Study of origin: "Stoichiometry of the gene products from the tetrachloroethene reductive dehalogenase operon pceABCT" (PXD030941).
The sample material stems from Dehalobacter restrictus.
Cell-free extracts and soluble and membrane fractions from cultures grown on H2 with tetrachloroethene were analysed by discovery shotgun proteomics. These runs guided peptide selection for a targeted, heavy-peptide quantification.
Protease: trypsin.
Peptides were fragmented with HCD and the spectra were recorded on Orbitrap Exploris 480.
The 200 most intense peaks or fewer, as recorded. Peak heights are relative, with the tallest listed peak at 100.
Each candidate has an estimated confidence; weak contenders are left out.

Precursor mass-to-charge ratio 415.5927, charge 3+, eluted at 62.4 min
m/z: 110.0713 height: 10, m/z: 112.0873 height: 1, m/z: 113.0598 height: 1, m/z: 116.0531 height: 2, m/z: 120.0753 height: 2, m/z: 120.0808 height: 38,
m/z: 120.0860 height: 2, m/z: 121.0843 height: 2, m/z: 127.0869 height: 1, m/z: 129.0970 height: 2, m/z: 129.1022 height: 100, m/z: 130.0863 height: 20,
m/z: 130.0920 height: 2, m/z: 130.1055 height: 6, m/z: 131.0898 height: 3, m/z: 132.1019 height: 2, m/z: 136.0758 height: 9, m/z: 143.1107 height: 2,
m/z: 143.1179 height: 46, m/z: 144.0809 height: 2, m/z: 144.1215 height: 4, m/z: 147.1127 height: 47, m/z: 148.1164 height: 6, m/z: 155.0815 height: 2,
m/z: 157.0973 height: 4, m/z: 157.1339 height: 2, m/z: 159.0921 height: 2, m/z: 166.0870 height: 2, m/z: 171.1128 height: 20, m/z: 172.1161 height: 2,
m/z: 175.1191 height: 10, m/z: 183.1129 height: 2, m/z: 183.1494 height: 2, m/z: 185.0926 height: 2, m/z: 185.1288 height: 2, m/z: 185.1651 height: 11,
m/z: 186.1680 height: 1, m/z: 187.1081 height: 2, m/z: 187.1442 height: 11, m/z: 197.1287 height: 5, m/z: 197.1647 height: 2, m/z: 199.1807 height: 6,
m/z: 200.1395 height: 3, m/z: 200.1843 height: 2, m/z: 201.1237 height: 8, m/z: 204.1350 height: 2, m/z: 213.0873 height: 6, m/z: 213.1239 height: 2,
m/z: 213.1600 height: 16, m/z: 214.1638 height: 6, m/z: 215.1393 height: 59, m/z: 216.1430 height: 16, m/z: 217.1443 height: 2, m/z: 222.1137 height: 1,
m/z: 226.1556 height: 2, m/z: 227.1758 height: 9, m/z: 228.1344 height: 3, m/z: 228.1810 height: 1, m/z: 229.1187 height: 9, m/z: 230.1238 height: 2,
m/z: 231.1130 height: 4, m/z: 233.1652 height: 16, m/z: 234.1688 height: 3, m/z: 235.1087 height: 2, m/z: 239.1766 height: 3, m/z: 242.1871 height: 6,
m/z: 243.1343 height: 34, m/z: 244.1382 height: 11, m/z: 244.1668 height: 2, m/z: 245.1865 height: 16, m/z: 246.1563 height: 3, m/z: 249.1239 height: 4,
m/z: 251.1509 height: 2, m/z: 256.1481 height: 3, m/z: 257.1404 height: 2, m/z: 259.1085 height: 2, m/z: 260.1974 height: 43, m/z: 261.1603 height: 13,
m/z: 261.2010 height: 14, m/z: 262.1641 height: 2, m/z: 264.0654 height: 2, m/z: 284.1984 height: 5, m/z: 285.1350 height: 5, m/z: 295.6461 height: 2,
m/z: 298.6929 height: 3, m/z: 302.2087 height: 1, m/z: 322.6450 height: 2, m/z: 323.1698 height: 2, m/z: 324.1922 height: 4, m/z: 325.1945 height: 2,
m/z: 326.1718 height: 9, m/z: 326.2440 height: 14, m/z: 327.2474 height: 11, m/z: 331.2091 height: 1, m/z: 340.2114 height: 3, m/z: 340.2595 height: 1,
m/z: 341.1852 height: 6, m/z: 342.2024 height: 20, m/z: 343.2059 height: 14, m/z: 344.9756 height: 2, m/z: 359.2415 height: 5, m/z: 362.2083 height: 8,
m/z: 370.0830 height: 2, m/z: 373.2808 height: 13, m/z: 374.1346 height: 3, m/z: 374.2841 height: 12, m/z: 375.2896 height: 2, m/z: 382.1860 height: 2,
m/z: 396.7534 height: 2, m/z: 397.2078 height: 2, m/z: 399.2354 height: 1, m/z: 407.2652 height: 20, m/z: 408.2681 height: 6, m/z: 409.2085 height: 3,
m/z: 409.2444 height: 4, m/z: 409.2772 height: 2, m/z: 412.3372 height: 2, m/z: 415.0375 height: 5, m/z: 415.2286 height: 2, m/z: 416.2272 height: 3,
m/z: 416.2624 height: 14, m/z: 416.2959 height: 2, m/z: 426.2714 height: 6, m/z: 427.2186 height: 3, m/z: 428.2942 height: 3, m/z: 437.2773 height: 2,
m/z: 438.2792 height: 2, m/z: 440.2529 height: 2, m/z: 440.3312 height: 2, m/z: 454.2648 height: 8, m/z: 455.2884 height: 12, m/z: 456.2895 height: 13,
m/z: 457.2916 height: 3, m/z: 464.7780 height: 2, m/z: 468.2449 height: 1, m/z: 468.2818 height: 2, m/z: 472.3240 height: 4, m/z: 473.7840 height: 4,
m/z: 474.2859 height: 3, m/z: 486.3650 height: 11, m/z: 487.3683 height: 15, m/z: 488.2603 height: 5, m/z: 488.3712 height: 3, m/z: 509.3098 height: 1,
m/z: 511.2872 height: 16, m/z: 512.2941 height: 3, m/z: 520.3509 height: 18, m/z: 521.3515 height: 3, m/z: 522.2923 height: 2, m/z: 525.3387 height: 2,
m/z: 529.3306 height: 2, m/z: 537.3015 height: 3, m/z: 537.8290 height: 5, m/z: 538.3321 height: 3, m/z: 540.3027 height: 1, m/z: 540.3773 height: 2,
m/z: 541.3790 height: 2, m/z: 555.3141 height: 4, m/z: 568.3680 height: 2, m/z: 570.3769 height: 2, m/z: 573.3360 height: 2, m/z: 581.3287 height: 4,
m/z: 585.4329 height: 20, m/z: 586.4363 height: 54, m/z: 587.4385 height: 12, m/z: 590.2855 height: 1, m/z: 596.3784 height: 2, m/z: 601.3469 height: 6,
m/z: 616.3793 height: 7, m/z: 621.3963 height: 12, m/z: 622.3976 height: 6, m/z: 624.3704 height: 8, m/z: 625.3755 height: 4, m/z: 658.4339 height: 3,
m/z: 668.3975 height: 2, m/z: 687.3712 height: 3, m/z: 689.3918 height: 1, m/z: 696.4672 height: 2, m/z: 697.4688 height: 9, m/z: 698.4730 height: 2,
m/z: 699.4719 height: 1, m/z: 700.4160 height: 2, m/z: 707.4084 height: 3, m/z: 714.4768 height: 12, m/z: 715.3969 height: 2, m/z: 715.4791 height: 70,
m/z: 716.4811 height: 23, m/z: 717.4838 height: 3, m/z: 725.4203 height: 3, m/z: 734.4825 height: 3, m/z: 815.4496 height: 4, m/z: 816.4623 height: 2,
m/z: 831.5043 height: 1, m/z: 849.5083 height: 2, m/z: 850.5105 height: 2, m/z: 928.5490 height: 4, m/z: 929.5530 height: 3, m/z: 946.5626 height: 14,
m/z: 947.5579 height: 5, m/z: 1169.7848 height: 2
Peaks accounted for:
ion	m/z
y(1) +K	147.1127
y(2) +I	260.1974
y(3) +F	407.2652
y(3)(2+)	204.1350
y(4) +L	520.3509
y(5) +T	621.3963
y(6) +L	734.4825
y(7) +D	849.5083
y(8) +P	946.5626
y(8)(2+)	473.7840
y(9)(2+) +K	537.8290
b(2) +AV	171.1128
b(5) +KPD	511.2872
b(5)(2+)	256.1481
b(6) +L	624.3704
b(7) +T	725.4203
y(1)-H2O	129.1022
y(1)-NH3	130.0863
y(2)-H2O	242.1871
y(7)-H2O	831.5043
y(8)-H2O	928.5490
y(8)-H2O(2+)	464.7780
b(7)-H2O	707.4084
a(2)	143.1179
a(6)	596.3784
internal PDL	326.1718
internal TLF	362.2083
internal PDLT	427.2186
internal VKPD	440.2529
internal KPDL	454.2648
internal PDLTL	540.3027
internal PDLTLF	687.3712
immonium F	120.0808
immonium F iso1	121.0843
y(1)-H2O iso1	130.1055
y(1)-NH3 iso1	131.0898
a(2) iso1	144.1215
y(1) iso1	148.1164
b(2) iso1	172.1161
y(2) iso1	261.2010
y(3) iso1	408.2681
y(8)(2+) iso1	474.2859
b(5) iso1	512.2941
y(4) iso1	521.3515
y(9)(2+) iso1	538.3321
y(5) iso1	622.3976
b(6) iso1	625.3755
y(7) iso1	850.5105
y(8)-H2O iso1	929.5530
y(8) iso1	947.5579
ID: AVKPDLTLFIK, 99%
Modified residues: none | Calculated mass: 1243.7540 Da | Bonds covered: 9 of 10 | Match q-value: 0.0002 | Observed mass: 1243.756 Da | Order not fixed by the main ion series: A1-V2